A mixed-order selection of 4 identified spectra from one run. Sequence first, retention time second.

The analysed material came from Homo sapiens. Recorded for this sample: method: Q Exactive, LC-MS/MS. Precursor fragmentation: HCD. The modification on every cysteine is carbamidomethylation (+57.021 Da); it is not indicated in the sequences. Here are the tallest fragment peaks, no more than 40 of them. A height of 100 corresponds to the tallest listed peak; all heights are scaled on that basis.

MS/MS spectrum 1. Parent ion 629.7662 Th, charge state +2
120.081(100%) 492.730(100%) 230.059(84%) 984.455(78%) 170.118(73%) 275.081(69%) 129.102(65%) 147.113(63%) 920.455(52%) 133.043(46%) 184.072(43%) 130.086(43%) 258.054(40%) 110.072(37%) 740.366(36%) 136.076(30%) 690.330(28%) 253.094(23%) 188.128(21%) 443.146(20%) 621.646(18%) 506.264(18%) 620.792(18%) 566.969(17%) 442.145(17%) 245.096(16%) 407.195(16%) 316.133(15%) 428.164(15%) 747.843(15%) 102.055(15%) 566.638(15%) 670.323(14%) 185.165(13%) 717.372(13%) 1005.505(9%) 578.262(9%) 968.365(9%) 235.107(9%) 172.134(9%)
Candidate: CNPM(ox)AYVMEK
Estimated confidence: firm, 99%
Fragment assignments:
120.081(100%) [unknown] 492.730(100%) [y(8)²⁺] 230.059(84%) [unknown] 984.455(78%) [y(8)] 170.118(73%) [unknown] 275.081(69%) [b(2)] 129.102(65%) [y(1)-H2O] 147.113(63%) [y(1)] 920.455(52%) [y(8)-CH4SO] 133.043(46%) [a(1)] 184.072(43%) [unknown] 130.086(43%) [y(1)-NH3] 258.054(40%) [b(2)-NH3] 110.072(37%) [unknown] 740.366(36%) [y(6)] 136.076(30%) [Y immonium] 690.330(28%) [unknown] 253.094(23%) [unknown] 188.128(21%) [unknown] 443.146(20%) [unknown] 621.646(18%) [unknown] 506.264(18%) [y(4)] 620.792(18%) [unknown] 566.969(17%) [unknown] 442.145(17%) [unknown] 245.096(16%) [PM(ox) internal] 407.195(16%) [y(3)] 316.133(15%) [PM(ox)A internal] 428.164(15%) [unknown] 747.843(15%) [unknown] 102.055(15%) [E immonium] 566.638(15%) [unknown] 670.323(14%) [unknown] 185.165(13%) [unknown] 717.372(13%) [unknown] 1005.505(9%) [unknown] 578.262(9%) [PM(ox)AYV internal] 968.365(9%) [unknown] 235.107(9%) [AY internal] 172.134(9%) [unknown]
RT: 69.4 min

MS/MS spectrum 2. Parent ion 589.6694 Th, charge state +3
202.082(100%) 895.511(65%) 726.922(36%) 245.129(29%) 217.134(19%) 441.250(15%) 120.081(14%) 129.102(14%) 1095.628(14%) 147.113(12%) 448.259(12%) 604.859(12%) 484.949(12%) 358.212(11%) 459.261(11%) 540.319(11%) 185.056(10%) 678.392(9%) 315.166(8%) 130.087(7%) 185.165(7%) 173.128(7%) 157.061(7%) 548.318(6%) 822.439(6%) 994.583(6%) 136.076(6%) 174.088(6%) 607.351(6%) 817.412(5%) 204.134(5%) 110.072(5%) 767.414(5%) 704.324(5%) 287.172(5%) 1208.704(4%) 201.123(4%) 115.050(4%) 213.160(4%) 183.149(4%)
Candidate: SNIPFITVPLSRTHGK
Estimated confidence: firm, 99%
Fragment assignments:
202.082(100%) [b(2)] 895.511(65%) [y(8)] 726.922(36%) [y(13)²⁺] 245.129(29%) [PF internal] 217.134(19%) [PF-CO internal] 441.250(15%) [unknown] 120.081(14%) [F immonium] 129.102(14%) [y(1)-H2O] 1095.628(14%) [y(10)] 147.113(12%) [y(1)] 448.259(12%) [y(8)²⁺] 604.859(12%) [y(11)²⁺] 484.949(12%) [y(13)³⁺] 358.212(11%) [IPF internal] 459.261(11%) [PFIT internal] 540.319(11%) [unknown] 185.056(10%) [b(2)-NH3] 678.392(9%) [y(12)²⁺] 315.166(8%) [b(3)] 130.087(7%) [y(1)-NH3] 185.165(7%) [unknown] 173.128(7%) [TV-CO internal] 157.061(7%) [unknown] 548.318(6%) [y(10)²⁺] 822.439(6%) [unknown] 994.583(6%) [y(9)] 136.076(6%) [unknown] 174.088(6%) [a(2)] 607.351(6%) [unknown] 817.412(5%) [unknown] 204.134(5%) [y(2)] 110.072(5%) [H immonium] 767.414(5%) [unknown] 704.324(5%) [unknown] 287.172(5%) [a(3)] 1208.704(4%) [y(11)] 201.123(4%) [TV internal] 115.050(4%) [unknown] 213.160(4%) [unknown] 183.149(4%) [unknown]
RT: 124.9 min

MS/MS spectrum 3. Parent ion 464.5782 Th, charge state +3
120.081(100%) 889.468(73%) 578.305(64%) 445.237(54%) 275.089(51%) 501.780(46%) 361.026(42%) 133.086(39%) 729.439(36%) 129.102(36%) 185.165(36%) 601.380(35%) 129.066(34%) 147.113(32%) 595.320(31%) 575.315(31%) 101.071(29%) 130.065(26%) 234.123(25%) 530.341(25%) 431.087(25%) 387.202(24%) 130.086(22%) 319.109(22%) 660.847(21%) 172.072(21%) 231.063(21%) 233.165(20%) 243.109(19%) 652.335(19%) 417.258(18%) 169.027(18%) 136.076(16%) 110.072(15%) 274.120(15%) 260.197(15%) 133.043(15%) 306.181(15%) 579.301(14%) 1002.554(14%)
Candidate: AGNFICQALNRK
Estimated confidence: firm, 99%
Fragment assignments:
120.081(100%) [F immonium] 889.468(73%) [y(7)] 578.305(64%) [unknown] 445.237(54%) [y(7)²⁺] 275.089(51%) [unknown] 501.780(46%) [y(8)²⁺] 361.026(42%) [unknown] 133.086(39%) [unknown] 729.439(36%) [y(6)] 129.102(36%) [y(1)-H2O] 185.165(36%) [unknown] 601.380(35%) [y(5)] 129.066(34%) [b(2)] 147.113(32%) [y(1)] 595.320(31%) [unknown] 575.315(31%) [y(9)²⁺] 101.071(29%) [a(2)] 130.065(26%) [unknown] 234.123(25%) [unknown] 530.341(25%) [y(4)] 431.087(25%) [unknown] 387.202(24%) [unknown] 130.086(22%) [y(1)-NH3] 319.109(22%) [unknown] 660.847(21%) [y(11)²⁺] 172.072(21%) [GN internal] 231.063(21%) [unknown] 233.165(20%) [unknown] 243.109(19%) [b(3)] 652.335(19%) [y(11)-NH3²⁺] 417.258(18%) [y(3)] 169.027(18%) [unknown] 136.076(16%) [unknown] 110.072(15%) [unknown] 274.120(15%) [IC internal] 260.197(15%) [unknown] 133.043(15%) [C(cam) immonium] 306.181(15%) [unknown] 579.301(14%) [unknown] 1002.554(14%) [y(8)]
RT: 93.7 min

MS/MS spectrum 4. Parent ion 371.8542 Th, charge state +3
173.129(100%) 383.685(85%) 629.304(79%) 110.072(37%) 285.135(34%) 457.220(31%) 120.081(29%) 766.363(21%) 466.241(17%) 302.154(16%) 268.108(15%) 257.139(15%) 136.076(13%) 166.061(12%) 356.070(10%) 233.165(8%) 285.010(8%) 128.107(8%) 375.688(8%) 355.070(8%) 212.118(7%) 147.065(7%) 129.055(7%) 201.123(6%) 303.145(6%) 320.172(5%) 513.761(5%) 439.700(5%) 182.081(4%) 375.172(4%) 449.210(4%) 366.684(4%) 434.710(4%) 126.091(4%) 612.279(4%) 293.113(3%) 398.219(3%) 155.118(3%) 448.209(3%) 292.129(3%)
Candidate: SLFHYRQY
Estimated confidence: firm, 99%
Fragment assignments:
173.129(100%) [a(2)] 383.685(85%) [y(5)²⁺] 629.304(79%) [y(4)] 110.072(37%) [H immonium] 285.135(34%) [FH internal] 457.220(31%) [y(6)²⁺] 120.081(29%) [F immonium] 766.363(21%) [y(5)] 466.241(17%) [y(3)] 302.154(16%) [unknown] 268.108(15%) [unknown] 257.139(15%) [FH-CO internal] 136.076(13%) [Y immonium] 166.061(12%) [unknown] 356.070(10%) [unknown] 233.165(8%) [unknown] 285.010(8%) [unknown] 128.107(8%) [unknown] 375.688(8%) [unknown] 355.070(8%) [unknown] 212.118(7%) [unknown] 147.065(7%) [unknown] 129.055(7%) [unknown] 201.123(6%) [b(2)] 303.145(6%) [unknown] 320.172(5%) [YR internal] 513.761(5%) [y(7)²⁺] 439.700(5%) [unknown] 182.081(4%) [y(1)] 375.172(4%) [y(5)-NH3²⁺] 449.210(4%) [y(3)-NH3] 366.684(4%) [unknown] 434.710(4%) [unknown] 126.091(4%) [unknown] 612.279(4%) [y(4)-NH3] 293.113(3%) [y(2)-NH3] 398.219(3%) [LFH internal] 155.118(3%) [unknown] 448.209(3%) [unknown] 292.129(3%) [y(2)-H2O]
RT: 76.8 min